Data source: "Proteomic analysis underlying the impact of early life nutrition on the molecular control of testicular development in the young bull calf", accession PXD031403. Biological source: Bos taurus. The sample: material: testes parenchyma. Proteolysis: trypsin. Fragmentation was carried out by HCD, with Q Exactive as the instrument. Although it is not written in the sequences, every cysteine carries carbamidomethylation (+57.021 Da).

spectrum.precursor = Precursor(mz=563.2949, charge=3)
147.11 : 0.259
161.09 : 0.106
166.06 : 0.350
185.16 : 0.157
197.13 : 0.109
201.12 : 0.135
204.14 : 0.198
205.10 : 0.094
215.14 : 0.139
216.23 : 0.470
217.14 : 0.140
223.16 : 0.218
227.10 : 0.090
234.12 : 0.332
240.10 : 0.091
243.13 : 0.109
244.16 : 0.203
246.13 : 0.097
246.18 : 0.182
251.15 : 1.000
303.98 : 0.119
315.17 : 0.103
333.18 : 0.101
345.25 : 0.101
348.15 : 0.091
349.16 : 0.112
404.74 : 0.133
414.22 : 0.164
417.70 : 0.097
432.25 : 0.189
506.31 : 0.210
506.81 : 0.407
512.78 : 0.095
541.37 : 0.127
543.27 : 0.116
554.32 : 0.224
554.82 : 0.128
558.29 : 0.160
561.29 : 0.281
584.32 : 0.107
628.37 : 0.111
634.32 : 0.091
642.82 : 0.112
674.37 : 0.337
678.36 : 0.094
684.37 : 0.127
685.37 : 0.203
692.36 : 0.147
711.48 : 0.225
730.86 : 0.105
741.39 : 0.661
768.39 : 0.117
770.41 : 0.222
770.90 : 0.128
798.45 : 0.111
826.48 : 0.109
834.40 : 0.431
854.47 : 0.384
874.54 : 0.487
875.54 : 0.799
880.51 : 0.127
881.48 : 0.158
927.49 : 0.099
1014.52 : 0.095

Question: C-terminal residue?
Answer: Lysine, symbol K.

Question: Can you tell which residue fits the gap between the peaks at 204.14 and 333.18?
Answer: Delta = 129.04; match: glutamate (E) (residue mass 129.04).

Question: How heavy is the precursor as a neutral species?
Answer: Neutral mass: 1686.863 Da; formula: (m/z − 1.00728) × 3.

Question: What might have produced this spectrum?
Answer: IREVADGLCLEVEGK (confidence 0.99)

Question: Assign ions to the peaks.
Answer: 147.11 [y(1)], 204.14 [y(2)], 315.17 [y(3)-H2O], 333.18 [y(3)], 417.70 [y(7)(2+)], 432.25 [y(4)], 543.27 [y(5)-H2O], 561.29 [y(5)], 674.37 [y(6)], 678.36 [b(12)(2+)], 684.37 [b(6)], 741.39 [b(7)], 826.48 [a(8)], 834.40 [y(7)], 854.47 [b(8)], 1014.52 [b(9)]

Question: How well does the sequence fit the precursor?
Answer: m/z (calc) = 563.2943; error = +1.1 ppm.

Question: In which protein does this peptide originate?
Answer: Translationally-controlled tumor protein (TPT1, Q5E984), residues 20 to 34 (shared; other genes: 1).

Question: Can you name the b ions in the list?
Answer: b6, b7, b8, b9 and b12.

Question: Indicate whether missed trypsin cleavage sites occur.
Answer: Missed cleavage count: 1; located after R2.